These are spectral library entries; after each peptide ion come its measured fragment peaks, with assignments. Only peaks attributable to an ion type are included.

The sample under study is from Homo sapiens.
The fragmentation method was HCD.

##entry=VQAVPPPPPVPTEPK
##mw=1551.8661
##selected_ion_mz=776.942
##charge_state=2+
"peak_mz","INTENSITY","Ion"
"578.326","1.000","y11^2"
"1155.645","0.751","y11"
"299.172","0.387","b3"
"398.241","0.232","b4"
"370.245","0.129","a4"
"481.272","0.125","y9^2"
"228.135","0.113","b2"
"961.537","0.086","y9"
"1058.598","0.071","y10"
"529.799","0.051","y10^2"
"1325.759","0.017","y13"
"244.167","0.015","y2"
"381.215","0.014","b4-17"
"396.224","0.013","internal QAVP"
"571.309","0.011","y5"
Match confidence: 0.99

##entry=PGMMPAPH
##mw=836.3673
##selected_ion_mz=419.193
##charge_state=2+
"peak_mz","INTENSITY","Ion"
"253.130","1.000","y2"
"421.221","0.886","y4"
"286.123","0.675","b3"
"740.324","0.668","y7"
"155.082","0.476","b2"
"552.256","0.292","y5"
"156.077","0.268","y1"
"683.303","0.252","y6"
"417.164","0.245","b4"
"235.119","0.243","y2-18"
"585.255","0.235","b6"
"389.169","0.201","a4"
"127.087","0.167","a2"
"682.305","0.099","b7"
"110.072","0.089","imm. H"
"258.128","0.077","a3"
"324.167","0.068","y3"
"410.182","0.064","precursor-18^2"
"514.216","0.058","b5"
"557.259","0.040","a6"
"654.310","0.030","a7"
"169.098","0.016","internal PA"
"263.090","0.016","internal MM"
Match confidence: 0.99

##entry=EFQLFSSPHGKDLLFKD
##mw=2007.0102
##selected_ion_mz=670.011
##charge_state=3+
"peak_mz","INTENSITY","Ion"
"120.081","1.000","imm. F"
"387.165","0.945","b3-18"
"249.122","0.551","a2"
"262.139","0.499","y2"
"259.107","0.391","b2-18"
"745.883","0.338","y13^2"
"276.169","0.291","internal FK"
"585.318","0.240","y10^2"
"276.133","0.213","internal FQ"
"802.423","0.202","y14^2"
"409.208","0.194","y3"
"110.071","0.176","imm. H"
"935.505","0.151","y8"
"857.939","0.121","y15-17^2"
"405.176","0.115","b3"
"233.164","0.113","internal LF-28"
"536.791","0.106","y9^2"
"242.149","0.093","internal QL"
"261.159","0.088","internal LF"
"214.154","0.084","internal QL-28"
"500.249","0.081","b4-18"
"1343.701","0.079","y12"
"628.834","0.078","y11^2"
"277.114","0.077","b2"
"1169.634","0.066","y10"
"736.885","0.062","y13-18^2"
"635.379","0.062","y5"
"235.117","0.056","internal PH"
"245.112","0.050","y2-17"
"576.311","0.049","y10-18^2"
"522.290","0.048","y4"
"1072.567","0.044","y9"
"391.195","0.039","y3-18"
"663.336","0.038","y12-18^2"
"866.443","0.036","y15^2"
Match confidence: 0.99

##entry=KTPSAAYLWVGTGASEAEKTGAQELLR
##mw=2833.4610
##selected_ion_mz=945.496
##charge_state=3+
"peak_mz","INTENSITY","Ion"
"129.102","1.000","internal VG-28"
"1303.173","0.374","y25^2"
"1002.011","0.364","y19^2"
"859.438","0.308","y17^2"
"887.493","0.268","y8"
"1058.555","0.246","y20^2"
"908.972","0.232","y18^2"
"230.150","0.203","b2"
"327.166","0.186","internal PSAA"
"786.446","0.184","y7"
"869.112","0.164","y25^3"
"1140.084","0.158","y21^2"
"603.313","0.144","internal PSAAYL"
"490.229","0.135","internal PSAAY"
"175.119","0.133","y1"
"1717.870","0.129","y17"
"1175.604","0.121","y22^2"
"212.139","0.120","b2-18"
"256.129","0.115","internal PSA"
"1015.586","0.113","y9"
"1144.628","0.097","y10"
"1215.666","0.093","y11"
"159.091","0.092","imm. W"
"238.118","0.079","internal PSA-18"
"1431.735","0.078","y13"
"1354.191","0.071","y26^2 M+1"
"832.455","0.069","b8"
"508.298","0.068","y9^2"
"1211.128","0.067","y23^2"
"780.403","0.064","y15^2"
"830.927","0.064","y16^2"
"136.075","0.062","imm. Y"
"1018.538","0.060","b9"
"1559.806","0.060","y15"
"608.340","0.055","y11^2"
"185.092","0.055","internal PS"
"1117.604","0.053","b10"
"716.374","0.052","y13^2"
"1344.705","0.050","y12"
"401.286","0.049","y3"
"993.510","0.045","y19-18^2 M+1"
"1294.661","0.045","y25-17^2"
"1816.942","0.044","y18"
"719.369","0.043","b7"
"658.390","0.042","y5"
"157.097","0.039","internal VG"
"729.425","0.036","y6"
"1353.697","0.035","y26^2"
"167.081","0.033","internal PS-18"
"348.192","0.030","internal AYL"
"300.170","0.029","internal LW"
"993.009","0.028","y19-18^2"
"288.202","0.026","y2"
"534.268","0.026","internal AYLW"
"530.331","0.025","y4"
"850.930","0.025","y17-17^2"
"1660.847","0.025","y16"
"1502.771","0.025","y14"
"213.124","0.023","b2-17"
"485.273","0.023","b5"
"467.263","0.023","b5-18"
"538.300","0.023","b6-18"
"900.461","0.023","y18-17^2"
"199.108","0.023","b4-17^2"
"556.310","0.023","b6"
Match confidence: 0.99

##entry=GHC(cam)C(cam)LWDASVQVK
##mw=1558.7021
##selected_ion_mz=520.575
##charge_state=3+
"peak_mz","INTENSITY","Ion"
"159.091","1.000","imm. W"
"746.401","0.316","y7"
"560.338","0.243","y5"
"628.230","0.242","b5"
"515.147","0.236","b4"
"631.376","0.223","y6"
"195.087","0.180","b2"
"129.102","0.163","y1-18"
"355.116","0.135","b3"
"246.180","0.128","y2"
"110.071","0.127","imm. H"
"357.210","0.124","y3-17"
"228.133","0.120","internal VQ"
"374.238","0.102","y3"
"315.165","0.101","internal SVQ"
"147.112","0.095","y1"
"159.076","0.095","internal AS"
"473.306","0.095","y4"
"356.227","0.089","y3-18"
"178.062","0.080","b3^2"
"133.043","0.060","imm. C(cam)"
"130.086","0.056","y1-17"
"321.067","0.055","internal C(cam)C(cam)"
"302.112","0.052","internal WD"
"434.152","0.046","internal C(cam)C(cam)L"
"200.140","0.045","internal VQ-28"
"187.070","0.044","internal DA"
"487.152","0.043","a4"
"932.481","0.042","y8"
"386.201","0.041","internal ASVQ"
"167.092","0.041","a2"
"187.106","0.040","internal SV"
"728.388","0.030","y7-18"
"169.097","0.029","internal SV-18"
"929.340","0.029","b7"
"458.228","0.027","y8-17^2"
"407.658","0.026","b6^2"
"414.233","0.024","internal SVQV"
"729.379","0.019","y7-17"
Match confidence: 0.99